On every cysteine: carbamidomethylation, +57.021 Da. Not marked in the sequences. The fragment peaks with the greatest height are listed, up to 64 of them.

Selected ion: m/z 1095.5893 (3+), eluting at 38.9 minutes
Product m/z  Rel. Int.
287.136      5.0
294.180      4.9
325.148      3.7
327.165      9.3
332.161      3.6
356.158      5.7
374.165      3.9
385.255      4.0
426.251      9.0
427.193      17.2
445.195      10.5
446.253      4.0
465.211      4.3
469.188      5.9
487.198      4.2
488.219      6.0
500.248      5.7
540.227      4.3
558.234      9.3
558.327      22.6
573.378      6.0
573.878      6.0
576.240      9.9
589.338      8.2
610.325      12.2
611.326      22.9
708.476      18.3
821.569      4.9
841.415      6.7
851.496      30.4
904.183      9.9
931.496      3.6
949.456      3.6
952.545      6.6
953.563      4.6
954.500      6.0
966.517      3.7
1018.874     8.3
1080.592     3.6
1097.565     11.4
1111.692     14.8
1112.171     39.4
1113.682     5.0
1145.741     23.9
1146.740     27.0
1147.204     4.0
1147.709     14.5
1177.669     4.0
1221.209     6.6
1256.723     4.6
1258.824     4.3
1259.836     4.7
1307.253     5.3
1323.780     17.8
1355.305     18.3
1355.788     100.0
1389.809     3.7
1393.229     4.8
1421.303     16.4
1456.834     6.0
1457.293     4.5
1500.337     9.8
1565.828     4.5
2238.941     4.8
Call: GSAASAMPTAM[Oxidation]APPGLINKEDIPQVLPILPLR (fairly high)
PTMs: oxidation on M11 | Chemical formula: C146H246N38O43S2 | Precursor mass error: -6.4 ppm | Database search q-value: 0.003 | Neutral mass: 3283.746 Da
Ions assigned: 385.26 is y3 | 708.48 is y6 | 821.57 is y7 | 1145.74 is y10 | 573.38 is y10^2+ | 1258.82 is y11 | 1147.20 is y21^2+ | 287.14 is b4 | 374.17 is b5 | 576.24 is b7 | 356.16 is b5-18 | 427.19 is b6-18 | 558.23 is b7-18 | 573.88 is y10^2+ iso1 | 1146.74 is y10 iso1 | 1259.84 is y11 iso1

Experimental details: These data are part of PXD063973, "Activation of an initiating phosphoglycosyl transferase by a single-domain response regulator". The analysed material came from Myxococcus xanthus DK 1622. Conditions of this sample: strain: DK1622 background; material: cells. The protease here was trypsin. MS2 spectra: HCD, acquired on Orbitrap Exploris 480.